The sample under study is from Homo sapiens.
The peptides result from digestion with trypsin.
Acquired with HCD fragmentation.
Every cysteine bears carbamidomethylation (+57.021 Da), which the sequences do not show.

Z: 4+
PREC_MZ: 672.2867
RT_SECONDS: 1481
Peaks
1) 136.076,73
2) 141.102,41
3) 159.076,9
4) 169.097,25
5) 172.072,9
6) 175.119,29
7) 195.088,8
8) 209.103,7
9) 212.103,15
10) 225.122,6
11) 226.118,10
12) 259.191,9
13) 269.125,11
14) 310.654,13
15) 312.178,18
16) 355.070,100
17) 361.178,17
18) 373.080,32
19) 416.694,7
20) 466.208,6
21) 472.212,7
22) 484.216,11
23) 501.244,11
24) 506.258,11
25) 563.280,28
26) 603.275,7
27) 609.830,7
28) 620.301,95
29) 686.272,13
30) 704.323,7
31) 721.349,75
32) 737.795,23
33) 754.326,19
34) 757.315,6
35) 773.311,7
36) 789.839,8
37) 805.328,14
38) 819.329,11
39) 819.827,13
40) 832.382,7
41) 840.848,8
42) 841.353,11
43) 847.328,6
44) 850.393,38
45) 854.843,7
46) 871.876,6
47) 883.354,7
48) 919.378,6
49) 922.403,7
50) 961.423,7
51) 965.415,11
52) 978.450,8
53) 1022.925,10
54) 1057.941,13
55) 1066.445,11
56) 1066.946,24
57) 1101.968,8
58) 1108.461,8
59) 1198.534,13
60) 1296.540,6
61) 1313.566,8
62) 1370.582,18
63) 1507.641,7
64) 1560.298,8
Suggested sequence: APGGGGSASDSTYAHGN[Deamidated]GYQETGGGHHR [high]
Cleavages seen: 21 of 27
From protein: E3 ubiquitin-protein ligase ZNRF1 (ZNRF1, Q8ND25)
Residues: 85-112
Protein's organism: Homo sapiens
Measured neutral mass: 2685.118 Da
Residues whose order the peaks leave open: A1-P2, G4-S7, S11-Y13
Interpreted peaks: [(136.076, "immonium Y"), (141.102, "a2"), (159.076, "internal SA"), (169.097, "b2"), (172.072, "internal GGG"), (175.119, "y1"), (195.088, "internal HG"), (209.103, "internal AH"), (212.103, "internal PGG"), (225.122, "y3++"), (226.118, "b3"), (269.125, "internal PGGG"), (310.654, "y6++"), (312.178, "y2"), (361.178, "y7++"), (416.694, "y8-H2O++"), (466.208, "b7-H2O"), (484.216, "b7"), (506.258, "y4"), (563.280, "y5"), (603.275, "y6-NH3"), (620.301, "y6"), (704.323, "y7-NH3"), (721.349, "y7"), (754.326, "y14++"), (757.315, "b10"), (773.311, "b18++"), (789.839, "y15++"), (832.382, "y8-H2O"), (850.393, "y8"), (854.843, "b19++"), (961.423, "y9-NH3"), (965.415, "y18++"), (978.450, "y9"), (1022.925, "y19++"), (1057.941, "y20-NH3++"), (1066.445, "y20++"), (1066.946, "y20++ isotope"), (1101.968, "y21++"), (1108.461, "b13"), (1198.534, "y11"), (1296.540, "y12-NH3"), (1313.566, "y12"), (1370.582, "y13"), (1507.641, "y14")]